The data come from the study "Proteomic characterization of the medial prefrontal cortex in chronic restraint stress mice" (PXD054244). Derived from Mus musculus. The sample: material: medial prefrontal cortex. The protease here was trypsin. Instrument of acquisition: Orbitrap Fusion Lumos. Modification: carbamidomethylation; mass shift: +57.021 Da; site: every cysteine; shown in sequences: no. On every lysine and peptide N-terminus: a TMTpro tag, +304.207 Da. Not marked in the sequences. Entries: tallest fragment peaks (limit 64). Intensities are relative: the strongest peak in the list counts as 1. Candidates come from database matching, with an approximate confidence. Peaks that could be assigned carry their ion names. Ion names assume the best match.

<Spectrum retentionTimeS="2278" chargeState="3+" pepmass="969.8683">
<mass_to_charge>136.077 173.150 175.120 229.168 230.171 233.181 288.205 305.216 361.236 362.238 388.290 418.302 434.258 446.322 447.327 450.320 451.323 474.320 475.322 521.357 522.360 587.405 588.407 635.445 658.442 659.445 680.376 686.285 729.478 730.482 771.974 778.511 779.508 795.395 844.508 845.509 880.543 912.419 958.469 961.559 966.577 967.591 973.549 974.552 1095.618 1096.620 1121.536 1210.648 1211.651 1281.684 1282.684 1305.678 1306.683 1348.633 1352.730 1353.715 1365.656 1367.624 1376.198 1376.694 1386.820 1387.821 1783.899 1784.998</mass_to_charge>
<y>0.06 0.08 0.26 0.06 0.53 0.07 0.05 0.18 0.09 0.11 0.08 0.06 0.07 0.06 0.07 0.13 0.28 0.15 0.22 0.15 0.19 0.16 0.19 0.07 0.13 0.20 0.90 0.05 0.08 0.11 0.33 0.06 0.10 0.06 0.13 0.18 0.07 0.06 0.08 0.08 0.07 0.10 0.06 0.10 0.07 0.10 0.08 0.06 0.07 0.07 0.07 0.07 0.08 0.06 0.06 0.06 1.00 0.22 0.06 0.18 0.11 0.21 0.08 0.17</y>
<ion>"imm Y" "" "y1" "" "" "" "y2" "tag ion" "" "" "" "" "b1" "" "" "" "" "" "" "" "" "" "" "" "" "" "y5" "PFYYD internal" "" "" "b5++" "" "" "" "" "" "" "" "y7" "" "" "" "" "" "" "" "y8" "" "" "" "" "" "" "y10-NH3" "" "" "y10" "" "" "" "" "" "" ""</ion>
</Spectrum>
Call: EKEKDPFYYDYQTLR, probability 99%
PTMs: only the fixed ones | Molecular formula: C116[13C]21H206N24[15N]6O38 | Calculated monoisotopic mass: 2906.5636 Da | Precursor error: +6.7 ppm | Intensity explained: 34% | Protein: FXYD domain-containing ion transport regulator 6 (Fxyd6, Q9D164) | Location: 23-37 | Protein's organism: Mus musculus | Residues whose order the peaks leave open: K2-D5, P6-F7, Y9-D10, Y11-T13